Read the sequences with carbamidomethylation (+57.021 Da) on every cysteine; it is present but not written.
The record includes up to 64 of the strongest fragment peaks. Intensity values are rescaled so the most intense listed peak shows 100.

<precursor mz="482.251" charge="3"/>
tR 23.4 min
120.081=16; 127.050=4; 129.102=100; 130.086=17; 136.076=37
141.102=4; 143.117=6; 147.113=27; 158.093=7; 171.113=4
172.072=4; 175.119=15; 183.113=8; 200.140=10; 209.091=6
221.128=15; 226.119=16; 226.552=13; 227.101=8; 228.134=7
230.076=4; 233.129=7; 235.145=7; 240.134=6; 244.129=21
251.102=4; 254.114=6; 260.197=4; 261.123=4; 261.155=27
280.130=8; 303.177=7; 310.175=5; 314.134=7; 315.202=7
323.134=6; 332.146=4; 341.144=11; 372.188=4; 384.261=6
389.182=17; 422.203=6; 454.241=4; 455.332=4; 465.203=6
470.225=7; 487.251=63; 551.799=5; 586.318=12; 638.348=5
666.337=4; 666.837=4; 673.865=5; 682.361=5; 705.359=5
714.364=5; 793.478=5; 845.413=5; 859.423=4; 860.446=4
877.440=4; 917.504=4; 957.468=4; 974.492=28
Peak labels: y1 147.113, y2 261.155, y4 487.251, y4 2+ 244.129, y5 586.318, y7 877.440, y8 974.492, y9 2+ 551.799, y11 2+ 666.337, b2 228.134, b7 859.423, y1-H2O 129.102, y1-NH3 130.086, y3-H2O 372.188, y4-NH3 470.225, y8-NH3 957.468, a2 200.140, internal-PE-H2O 209.091, internal-PE 227.101, internal-ND 230.076, internal-PY-CO 233.129, internal-PY 261.123, internal-PEN-H2O 323.134, internal-PEN 341.144, internal-PYQ 389.182, Y immonium 136.076, y11 2+ iso1 666.837
Likeliest peptide: INDKPYQVPENK (high)
Modifications: none; Elemental formula: C64H101N17O21; Monoisotopic mass: 1443.7358 Da; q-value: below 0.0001; Protein: Hydrogenase, Fe-only (Ferpe_0292, H9UA90); Protein's organism: Fervidobacterium pennivorans; Measured neutral mass: 1443.731 Da; Order taken from the database: Y6-Q7, P9-E10

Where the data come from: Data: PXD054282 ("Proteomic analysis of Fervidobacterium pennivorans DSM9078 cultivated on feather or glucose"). This sample is of Fervidobacterium pennivorans DSM 9078 origin. The sample: strain: DSM 9078; genome: CP003260. Cleavage enzyme: trypsin. Recorded on Orbitrap Exploris 480.